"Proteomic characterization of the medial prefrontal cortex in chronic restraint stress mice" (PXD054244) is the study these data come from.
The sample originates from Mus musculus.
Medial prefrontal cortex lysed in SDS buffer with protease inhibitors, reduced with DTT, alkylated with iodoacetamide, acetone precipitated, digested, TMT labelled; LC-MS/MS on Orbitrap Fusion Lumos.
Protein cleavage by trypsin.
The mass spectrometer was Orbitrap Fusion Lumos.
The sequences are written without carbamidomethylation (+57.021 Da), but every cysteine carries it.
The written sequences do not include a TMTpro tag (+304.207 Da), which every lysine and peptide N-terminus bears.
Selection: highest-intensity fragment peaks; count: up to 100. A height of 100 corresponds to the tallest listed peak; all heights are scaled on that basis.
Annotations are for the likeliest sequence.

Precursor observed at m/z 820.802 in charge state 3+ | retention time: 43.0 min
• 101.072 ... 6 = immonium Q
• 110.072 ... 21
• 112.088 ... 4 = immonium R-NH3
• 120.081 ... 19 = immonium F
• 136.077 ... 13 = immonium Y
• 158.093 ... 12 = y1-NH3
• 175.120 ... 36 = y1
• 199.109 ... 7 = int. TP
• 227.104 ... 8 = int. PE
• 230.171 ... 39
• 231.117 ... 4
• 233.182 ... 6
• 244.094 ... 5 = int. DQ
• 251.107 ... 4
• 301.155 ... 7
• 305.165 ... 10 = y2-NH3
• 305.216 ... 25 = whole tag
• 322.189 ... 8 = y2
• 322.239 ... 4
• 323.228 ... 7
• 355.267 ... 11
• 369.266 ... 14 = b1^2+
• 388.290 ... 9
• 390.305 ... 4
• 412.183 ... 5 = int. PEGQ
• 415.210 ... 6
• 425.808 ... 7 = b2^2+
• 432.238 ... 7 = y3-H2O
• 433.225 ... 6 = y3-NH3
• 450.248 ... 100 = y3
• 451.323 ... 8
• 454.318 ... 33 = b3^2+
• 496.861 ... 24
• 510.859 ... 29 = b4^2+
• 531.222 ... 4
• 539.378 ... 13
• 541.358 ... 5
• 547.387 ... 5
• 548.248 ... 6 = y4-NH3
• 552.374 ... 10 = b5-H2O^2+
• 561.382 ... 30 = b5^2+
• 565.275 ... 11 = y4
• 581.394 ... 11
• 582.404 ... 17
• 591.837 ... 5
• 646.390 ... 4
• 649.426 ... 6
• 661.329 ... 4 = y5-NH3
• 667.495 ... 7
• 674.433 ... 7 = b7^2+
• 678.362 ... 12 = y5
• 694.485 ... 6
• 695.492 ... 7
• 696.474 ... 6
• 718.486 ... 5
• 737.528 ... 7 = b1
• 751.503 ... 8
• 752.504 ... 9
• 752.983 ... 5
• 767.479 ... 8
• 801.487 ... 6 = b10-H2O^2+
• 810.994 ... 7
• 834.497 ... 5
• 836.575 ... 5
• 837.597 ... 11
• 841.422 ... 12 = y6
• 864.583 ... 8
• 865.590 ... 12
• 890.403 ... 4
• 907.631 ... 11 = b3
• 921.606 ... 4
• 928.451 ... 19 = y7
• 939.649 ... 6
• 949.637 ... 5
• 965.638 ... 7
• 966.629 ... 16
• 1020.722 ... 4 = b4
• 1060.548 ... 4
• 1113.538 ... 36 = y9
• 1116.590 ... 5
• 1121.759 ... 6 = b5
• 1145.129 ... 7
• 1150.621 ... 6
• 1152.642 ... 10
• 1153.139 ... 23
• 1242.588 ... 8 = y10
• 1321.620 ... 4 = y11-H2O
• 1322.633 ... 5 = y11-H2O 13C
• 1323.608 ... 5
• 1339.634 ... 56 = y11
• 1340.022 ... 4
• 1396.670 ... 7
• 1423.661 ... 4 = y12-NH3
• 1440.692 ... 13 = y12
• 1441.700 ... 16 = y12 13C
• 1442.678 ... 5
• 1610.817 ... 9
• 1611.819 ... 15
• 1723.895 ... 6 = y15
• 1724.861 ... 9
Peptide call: KLGITPEGQSYLDQFR [99%]
PTMs: only the fixed ones; Theoretical neutral mass: 2459.3670 Da; Cleavages seen: 14 of 15; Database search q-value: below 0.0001; Protein's organism: Mus musculus; Observed mass: 2459.384 Da; Residues whose order the peaks leave open: G8-Q9